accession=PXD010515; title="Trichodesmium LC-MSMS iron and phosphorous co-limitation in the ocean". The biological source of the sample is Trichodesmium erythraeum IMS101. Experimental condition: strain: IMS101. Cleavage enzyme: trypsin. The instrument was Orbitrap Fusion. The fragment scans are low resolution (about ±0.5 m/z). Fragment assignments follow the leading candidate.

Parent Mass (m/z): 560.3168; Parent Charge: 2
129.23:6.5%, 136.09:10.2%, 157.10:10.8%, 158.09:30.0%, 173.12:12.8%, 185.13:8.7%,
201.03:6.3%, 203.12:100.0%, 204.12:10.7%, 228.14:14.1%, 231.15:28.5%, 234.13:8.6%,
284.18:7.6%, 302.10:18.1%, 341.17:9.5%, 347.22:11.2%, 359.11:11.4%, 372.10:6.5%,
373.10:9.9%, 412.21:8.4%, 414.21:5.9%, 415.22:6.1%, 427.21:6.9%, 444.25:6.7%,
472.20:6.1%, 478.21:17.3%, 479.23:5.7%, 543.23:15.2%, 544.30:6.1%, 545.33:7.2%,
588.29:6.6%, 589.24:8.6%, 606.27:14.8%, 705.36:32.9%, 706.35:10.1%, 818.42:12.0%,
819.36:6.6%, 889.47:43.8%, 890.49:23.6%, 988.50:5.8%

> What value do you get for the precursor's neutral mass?
With 1.00728 as the proton mass, (m/z − 1.00728) × 2 = 1118.619 Da.

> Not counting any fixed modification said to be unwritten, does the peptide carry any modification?
None.

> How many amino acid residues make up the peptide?
Peptide length = 10 residues.

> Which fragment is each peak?
234.13	y2
347.22	y3
478.21	y4
606.27	y5
705.36	y6
818.42	y7
889.47	y8
988.50	y9
231.15	b2
302.10	b3
415.22	b4
588.29	y5-18
589.24	y5-17
284.18	b3-18
203.12	a2
479.23	y4 M+1
706.35	y6 M+1
819.36	y7 M+1
890.49	y8 M+1

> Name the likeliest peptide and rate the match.
MVAIVQMLSK 99%

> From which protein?
Acetolactate synthase small subunit (Tery_1850, Q114G8), residues 131 to 140.